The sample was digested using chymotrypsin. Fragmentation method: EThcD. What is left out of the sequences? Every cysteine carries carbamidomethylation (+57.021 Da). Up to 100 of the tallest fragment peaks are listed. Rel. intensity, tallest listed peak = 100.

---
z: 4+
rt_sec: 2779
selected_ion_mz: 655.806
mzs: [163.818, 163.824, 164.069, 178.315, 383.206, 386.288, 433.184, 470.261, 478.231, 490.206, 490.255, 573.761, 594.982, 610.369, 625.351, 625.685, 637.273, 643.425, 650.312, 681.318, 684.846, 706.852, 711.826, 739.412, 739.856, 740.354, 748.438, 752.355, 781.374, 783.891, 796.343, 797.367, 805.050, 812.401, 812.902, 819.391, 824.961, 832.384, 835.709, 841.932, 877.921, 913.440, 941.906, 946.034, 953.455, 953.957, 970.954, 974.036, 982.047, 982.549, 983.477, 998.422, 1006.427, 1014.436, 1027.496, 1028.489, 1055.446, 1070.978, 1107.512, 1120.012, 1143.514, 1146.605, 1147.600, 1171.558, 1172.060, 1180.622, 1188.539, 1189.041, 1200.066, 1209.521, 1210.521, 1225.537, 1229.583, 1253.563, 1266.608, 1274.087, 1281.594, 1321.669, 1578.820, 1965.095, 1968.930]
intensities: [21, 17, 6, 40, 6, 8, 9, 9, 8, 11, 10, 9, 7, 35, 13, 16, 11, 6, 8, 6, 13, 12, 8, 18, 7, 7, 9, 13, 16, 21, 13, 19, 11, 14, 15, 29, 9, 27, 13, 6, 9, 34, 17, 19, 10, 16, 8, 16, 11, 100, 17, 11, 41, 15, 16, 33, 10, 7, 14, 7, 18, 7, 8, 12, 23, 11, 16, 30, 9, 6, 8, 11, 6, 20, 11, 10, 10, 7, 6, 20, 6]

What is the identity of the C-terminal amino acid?
Y (tyrosine).

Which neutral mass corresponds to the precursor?
In daltons, 2619.195, from (m/z − 1.00728) × 4.

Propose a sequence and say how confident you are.
VEHVKEECDRLGPGMADICKNY (0.99)

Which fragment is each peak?
383.206 c3
610.369 c5
650.312 c10++
681.318 z5
706.852 c11++
739.412 c6
739.856 z13++
740.354 z13++ iso1
752.355 y19+++
781.374 c20+++
783.891 c13++
796.343 z6
797.367 z14++
812.401 c14++
812.902 c14++ iso1
819.391 c21+++
835.709 z21+++
877.921 c15++
913.440 c16++
941.906 z16++
970.954 c17++
998.422 z8
1006.427 z17++
1014.436 y8
1027.496 c18++
1028.489 c8
1055.446 z9
1107.512 c19++
1120.012 z19++
1143.514 c9
1171.558 c20++
1172.060 c20++ iso1
1188.539 z20++
1189.041 z20++ iso1
1209.521 z11
1210.521 z11+H
1225.537 y11

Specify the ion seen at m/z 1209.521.
That's z11 at m/z 1209.521, in other words the last 11 residues (GPGMADICKNY), charge 1+.

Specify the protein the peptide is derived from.
Prosaposin (PSAP, P07602), residues 223 to 244.

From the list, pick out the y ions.
y8, y11 and y19.